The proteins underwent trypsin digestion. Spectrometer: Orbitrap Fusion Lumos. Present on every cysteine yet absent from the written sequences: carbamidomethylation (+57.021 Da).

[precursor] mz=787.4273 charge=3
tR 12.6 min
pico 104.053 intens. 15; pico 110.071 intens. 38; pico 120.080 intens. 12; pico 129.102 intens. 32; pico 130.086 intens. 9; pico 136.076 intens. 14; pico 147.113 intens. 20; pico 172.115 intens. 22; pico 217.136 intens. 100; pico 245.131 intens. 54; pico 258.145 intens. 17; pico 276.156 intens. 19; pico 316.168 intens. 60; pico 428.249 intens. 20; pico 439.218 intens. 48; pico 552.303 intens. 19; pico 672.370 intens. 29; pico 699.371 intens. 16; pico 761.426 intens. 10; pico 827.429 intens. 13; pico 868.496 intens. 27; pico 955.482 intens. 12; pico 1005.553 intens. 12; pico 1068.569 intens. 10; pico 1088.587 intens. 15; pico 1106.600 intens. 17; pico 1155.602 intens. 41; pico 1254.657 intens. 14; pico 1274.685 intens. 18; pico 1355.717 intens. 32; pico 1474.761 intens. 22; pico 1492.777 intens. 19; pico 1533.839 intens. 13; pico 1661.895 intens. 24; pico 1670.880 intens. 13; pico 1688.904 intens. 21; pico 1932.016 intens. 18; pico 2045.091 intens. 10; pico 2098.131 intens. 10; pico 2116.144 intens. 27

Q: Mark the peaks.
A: 104.053 (imm. M), 110.071 (imm. H), 120.080 (imm. F), 129.102 (y1-H2O), 130.086 (y1-NH3), 136.076 (imm. Y), 147.113 (y1), 217.136 (a2), 245.131 (b2), 258.145 (y2-H2O), 276.156 (y2), 316.168 (b3), 428.249 (ALKD internal), 439.218 (y3), 552.303 (y4), 672.370 (b6), 699.371 (y5), 827.429 (y6), 868.496 (b8), 955.482 (y7), 1005.553 (b9), 1068.569 (y8), 1088.587 (b10-H2O), 1106.600 (b10), 1155.602 (y9), 1254.657 (y10), 1274.685 (b12-H2O), 1355.717 (y11), 1474.761 (y12-H2O), 1492.777 (y12), 1533.839 (b14), 1661.895 (b15), 1670.880 (y14-H2O), 1688.904 (y14), 1932.016 (y16), 2045.091 (y17), 2098.131 (y18-H2O), 2116.144 (y18)

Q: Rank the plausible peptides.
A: MLALKDPVHTVSLQQFIYEK
Chance of being right: 99%
Runners-up: none